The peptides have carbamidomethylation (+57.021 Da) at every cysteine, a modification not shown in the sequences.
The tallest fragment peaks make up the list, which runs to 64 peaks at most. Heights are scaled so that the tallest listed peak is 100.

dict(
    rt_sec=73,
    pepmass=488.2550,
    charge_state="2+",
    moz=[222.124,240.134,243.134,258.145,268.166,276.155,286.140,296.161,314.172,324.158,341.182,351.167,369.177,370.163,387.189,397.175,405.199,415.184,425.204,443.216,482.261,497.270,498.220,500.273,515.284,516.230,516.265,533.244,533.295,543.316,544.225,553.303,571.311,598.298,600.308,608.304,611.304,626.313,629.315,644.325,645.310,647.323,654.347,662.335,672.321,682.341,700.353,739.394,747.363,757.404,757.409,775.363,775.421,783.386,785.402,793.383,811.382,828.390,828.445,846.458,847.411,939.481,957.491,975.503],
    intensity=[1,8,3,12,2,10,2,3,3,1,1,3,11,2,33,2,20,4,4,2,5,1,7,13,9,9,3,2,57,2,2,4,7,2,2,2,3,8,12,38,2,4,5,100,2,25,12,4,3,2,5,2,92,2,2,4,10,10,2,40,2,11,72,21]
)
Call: EALEKEEK (firm, 99%)
PTMs: none; Molecular formula: C41H70N10O17; Calculated monoisotopic mass: 974.4920 Da; Precursor error: +3.5 ppm; Explained intensity: 72%; Cleavages seen: 6 of 7; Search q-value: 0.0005; Observed mass: 974.495 Da; Stretches of unproven order: E7-K8
Interpreted peaks: {"276.155": "y2", "405.199": "y3", "533.295": "y4", "662.335": "y5", "775.421": "y6", "846.458": "y7", "314.172": "b3", "443.216": "b4", "571.311": "b5", "700.353": "b6", "258.145": "y2-18", "387.189": "y3-18", "515.284": "y4-18", "516.265": "y4-17", "644.325": "y5-18", "645.310": "y5-17", "757.409": "y6-18", "828.445": "y7-18", "296.161": "b3-18", "425.204": "b4-18", "553.303": "b5-18", "682.341": "b6-18", "811.382": "b7-18", "543.316": "a5", "975.503": "precursor", "243.134": "LE internal", "500.273": "LEKE internal", "516.230": "EKEE internal"}

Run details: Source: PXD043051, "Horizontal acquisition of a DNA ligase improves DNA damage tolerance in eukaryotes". The analysed material came from Adineta vaga. The sample: material: whole animal soluble protein extract. Protease used: trypsin. The instrument in this experiment was timsTOF Pro.